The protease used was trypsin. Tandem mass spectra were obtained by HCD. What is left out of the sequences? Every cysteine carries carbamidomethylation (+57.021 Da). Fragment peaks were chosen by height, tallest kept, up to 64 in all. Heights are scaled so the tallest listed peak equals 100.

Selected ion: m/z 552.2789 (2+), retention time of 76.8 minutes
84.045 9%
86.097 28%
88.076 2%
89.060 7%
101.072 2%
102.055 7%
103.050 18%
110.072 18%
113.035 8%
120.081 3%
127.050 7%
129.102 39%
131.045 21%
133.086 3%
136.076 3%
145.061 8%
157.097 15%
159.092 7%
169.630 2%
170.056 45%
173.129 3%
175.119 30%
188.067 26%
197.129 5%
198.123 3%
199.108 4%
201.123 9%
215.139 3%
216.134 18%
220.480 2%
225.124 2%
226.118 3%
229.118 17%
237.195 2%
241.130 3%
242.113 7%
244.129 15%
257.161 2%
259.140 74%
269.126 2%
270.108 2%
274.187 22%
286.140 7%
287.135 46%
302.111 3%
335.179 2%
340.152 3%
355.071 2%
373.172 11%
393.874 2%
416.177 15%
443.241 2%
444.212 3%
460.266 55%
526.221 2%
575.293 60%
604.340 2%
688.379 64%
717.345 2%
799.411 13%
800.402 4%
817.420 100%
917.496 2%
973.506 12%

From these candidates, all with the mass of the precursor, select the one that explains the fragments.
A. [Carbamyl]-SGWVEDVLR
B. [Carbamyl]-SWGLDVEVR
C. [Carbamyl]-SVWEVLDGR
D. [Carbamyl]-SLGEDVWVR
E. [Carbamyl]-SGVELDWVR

Choice E, [Carbamyl]-SGVELDWVR.

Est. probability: 99%
Fragment assignments: 817.420 y6; 259.140 a3; 688.379 y5; 575.293 y4; 460.266 y3; 287.135 b3; 170.056 b2-18; 129.102 internal GV-28; 175.119 y1; 86.097 imm L/I; 188.067 b2; 274.187 y2; 131.045 b1; 103.050 a1; 229.118 internal VE; 416.177 b4; 157.097 internal GV; 799.411 y6-18; 973.506 y8; 201.123 internal VE-28; 84.045 imm E-18; 159.092 imm W; 286.140 internal GVE; 102.055 imm E; 302.111 internal DW; 257.161 y2-17; 269.126 b3-18; 443.241 y3-17